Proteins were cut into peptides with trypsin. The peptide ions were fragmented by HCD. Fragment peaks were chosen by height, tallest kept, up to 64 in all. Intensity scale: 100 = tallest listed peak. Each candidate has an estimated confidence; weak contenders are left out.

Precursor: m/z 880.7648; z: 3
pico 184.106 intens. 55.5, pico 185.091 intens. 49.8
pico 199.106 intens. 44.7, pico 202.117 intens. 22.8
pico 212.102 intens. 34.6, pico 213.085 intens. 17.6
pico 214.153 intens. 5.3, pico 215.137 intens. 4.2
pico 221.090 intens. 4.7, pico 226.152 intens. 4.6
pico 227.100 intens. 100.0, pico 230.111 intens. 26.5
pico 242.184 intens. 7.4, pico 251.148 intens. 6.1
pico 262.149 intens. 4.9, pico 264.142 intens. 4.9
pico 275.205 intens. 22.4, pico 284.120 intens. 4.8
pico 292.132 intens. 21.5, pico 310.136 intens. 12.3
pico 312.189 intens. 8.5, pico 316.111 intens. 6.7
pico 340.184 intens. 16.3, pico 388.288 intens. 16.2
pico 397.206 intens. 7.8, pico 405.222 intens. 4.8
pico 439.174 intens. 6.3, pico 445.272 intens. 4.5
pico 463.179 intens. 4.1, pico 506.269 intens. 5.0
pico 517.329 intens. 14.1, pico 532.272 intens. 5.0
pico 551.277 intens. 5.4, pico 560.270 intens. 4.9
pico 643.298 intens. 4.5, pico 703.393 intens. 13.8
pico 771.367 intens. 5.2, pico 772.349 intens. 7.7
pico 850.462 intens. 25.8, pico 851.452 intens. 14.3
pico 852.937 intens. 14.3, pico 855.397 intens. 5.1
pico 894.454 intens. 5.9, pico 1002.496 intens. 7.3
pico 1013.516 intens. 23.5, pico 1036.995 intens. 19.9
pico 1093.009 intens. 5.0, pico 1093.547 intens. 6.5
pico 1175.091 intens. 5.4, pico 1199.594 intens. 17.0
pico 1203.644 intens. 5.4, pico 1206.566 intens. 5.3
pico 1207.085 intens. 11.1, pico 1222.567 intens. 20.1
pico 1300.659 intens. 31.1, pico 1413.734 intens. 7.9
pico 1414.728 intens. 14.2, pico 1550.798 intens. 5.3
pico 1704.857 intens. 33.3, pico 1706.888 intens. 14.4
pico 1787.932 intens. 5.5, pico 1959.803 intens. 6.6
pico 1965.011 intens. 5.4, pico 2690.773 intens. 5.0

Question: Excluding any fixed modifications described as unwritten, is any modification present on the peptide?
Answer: Yes, oxidation on M8.

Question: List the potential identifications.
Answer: QTPEIGYM(+15.99)PGHLTWYFGEELKK, near certain, 99%

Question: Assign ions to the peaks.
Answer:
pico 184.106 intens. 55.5 [unknown], pico 185.091 intens. 49.8 [unknown]
pico 199.106 intens. 44.7 [unknown], pico 202.117 intens. 22.8 [a2]
pico 212.102 intens. 34.6 [b2-H2O], pico 213.085 intens. 17.6 [b2-NH3]
pico 214.153 intens. 5.3 [unknown], pico 215.137 intens. 4.2 [unknown]
pico 221.090 intens. 4.7 [unknown], pico 226.152 intens. 4.6 [unknown]
pico 227.100 intens. 100.0 [unknown], pico 230.111 intens. 26.5 [b2]
pico 242.184 intens. 7.4 [unknown], pico 251.148 intens. 6.1 [unknown]
pico 262.149 intens. 4.9 [unknown], pico 264.142 intens. 4.9 [unknown]
pico 275.205 intens. 22.4 [y2], pico 284.120 intens. 4.8 [unknown]
pico 292.132 intens. 21.5 [unknown], pico 310.136 intens. 12.3 [b3-NH3]
pico 312.189 intens. 8.5 [unknown], pico 316.111 intens. 6.7 [int(GEE)]
pico 340.184 intens. 16.3 [int(PEI)], pico 388.288 intens. 16.2 [y3]
pico 397.206 intens. 7.8 [int(PEIG)], pico 405.222 intens. 4.8 [int(PGHL)]
pico 439.174 intens. 6.3 [b4-NH3], pico 445.272 intens. 4.5 [unknown]
pico 463.179 intens. 4.1 [int(FGEE)], pico 506.269 intens. 5.0 [int(PGHLT)]
pico 517.329 intens. 14.1 [y4], pico 532.272 intens. 5.0 [unknown]
pico 551.277 intens. 5.4 [b5-H2O], pico 560.270 intens. 4.9 [int(PEIGY)]
pico 643.298 intens. 4.5 [unknown], pico 703.393 intens. 13.8 [y6]
pico 771.367 intens. 5.2 [b7-H2O], pico 772.349 intens. 7.7 [b7-NH3]
pico 850.462 intens. 25.8 [y7], pico 851.452 intens. 14.3 [unknown]
pico 852.937 intens. 14.3 [y14++], pico 855.397 intens. 5.1 [unknown]
pico 894.454 intens. 5.9 [unknown], pico 1002.496 intens. 7.3 [unknown]
pico 1013.516 intens. 23.5 [y8], pico 1036.995 intens. 19.9 [unknown]
pico 1093.009 intens. 5.0 [unknown], pico 1093.547 intens. 6.5 [unknown]
pico 1175.091 intens. 5.4 [unknown], pico 1199.594 intens. 17.0 [y9]
pico 1203.644 intens. 5.4 [unknown], pico 1206.566 intens. 5.3 [unknown]
pico 1207.085 intens. 11.1 [unknown], pico 1222.567 intens. 20.1 [unknown]
pico 1300.659 intens. 31.1 [y10], pico 1413.734 intens. 7.9 [y11]
pico 1414.728 intens. 14.2 [unknown], pico 1550.798 intens. 5.3 [y12]
pico 1704.857 intens. 33.3 [y14], pico 1706.888 intens. 14.4 [unknown]
pico 1787.932 intens. 5.5 [unknown], pico 1959.803 intens. 6.6 [unknown]
pico 1965.011 intens. 5.4 [unknown], pico 2690.773 intens. 5.0 [unknown]

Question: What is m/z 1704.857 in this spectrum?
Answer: The signal at m/z 1704.857 is annotated y14: the last 14 residues (PGHLTWYFGEELKK), charge 1+.